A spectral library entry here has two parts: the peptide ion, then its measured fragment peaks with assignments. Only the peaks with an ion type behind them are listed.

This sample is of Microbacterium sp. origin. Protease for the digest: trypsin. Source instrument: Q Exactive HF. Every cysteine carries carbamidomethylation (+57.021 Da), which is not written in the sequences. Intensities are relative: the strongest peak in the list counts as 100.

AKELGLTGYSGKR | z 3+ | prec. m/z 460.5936
102.056	15	immonium E
112.087	14	immonium R-17
136.075	91	immonium Y
175.119	85	y1
183.113	22	b2-17
187.144	65	internal LT-28
200.140	49	b2
215.140	48	internal LT
224.137	14	y4^2
329.185	16	b3
334.179	12	y6^2
360.237	21	y3
384.703	15	y7^2
447.268	100	y4
499.294	13	b5
610.329	51	y5
667.354	92	y6
768.405	93	y7
938.503	21	y9
Assignment confidence: 99%